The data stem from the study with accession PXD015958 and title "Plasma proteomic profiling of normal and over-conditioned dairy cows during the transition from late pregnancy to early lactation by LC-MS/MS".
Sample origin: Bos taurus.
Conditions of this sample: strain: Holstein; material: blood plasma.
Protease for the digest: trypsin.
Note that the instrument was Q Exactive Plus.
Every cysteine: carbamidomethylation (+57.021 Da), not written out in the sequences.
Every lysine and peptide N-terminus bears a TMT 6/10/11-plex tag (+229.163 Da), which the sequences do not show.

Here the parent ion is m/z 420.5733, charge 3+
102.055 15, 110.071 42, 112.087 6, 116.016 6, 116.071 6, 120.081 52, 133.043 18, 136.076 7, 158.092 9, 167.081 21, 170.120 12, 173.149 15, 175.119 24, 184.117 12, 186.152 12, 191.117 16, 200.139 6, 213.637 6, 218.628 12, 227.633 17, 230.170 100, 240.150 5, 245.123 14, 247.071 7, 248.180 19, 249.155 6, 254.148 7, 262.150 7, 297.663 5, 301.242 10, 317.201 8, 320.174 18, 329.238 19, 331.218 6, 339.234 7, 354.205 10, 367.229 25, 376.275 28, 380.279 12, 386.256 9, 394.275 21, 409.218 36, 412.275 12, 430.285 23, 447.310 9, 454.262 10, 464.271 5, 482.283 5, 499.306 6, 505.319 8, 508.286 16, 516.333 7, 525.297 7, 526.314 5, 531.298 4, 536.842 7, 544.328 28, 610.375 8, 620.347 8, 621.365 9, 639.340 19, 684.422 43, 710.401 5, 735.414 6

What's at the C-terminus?
Arginine, written R.

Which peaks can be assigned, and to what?
y1 +R (175.119) | y2 +S (262.150) | y3 +F (409.218) | y4 +V (508.286) | y5 +L (621.365) | y6 +N (735.414) | b1 +H (367.229) | b1(2+) (184.117) | b2 +S (454.262) | b2(2+) (227.633) | b3 +A (525.297) | b4 +N (639.340) | b4(2+) (320.174) | y1-NH3 (158.092) | y2-NH3 (245.123) | b2-H2O(2+) (218.628) | b3-H2O(2+) (254.148) | a1 (339.234) | imm(H) (110.071) | imm(R-NH3) (112.087) | imm(F) (120.081) | intact tag (230.170)

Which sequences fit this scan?
HSANLVFSR
Posterior probability: 99%
Could also be: n/a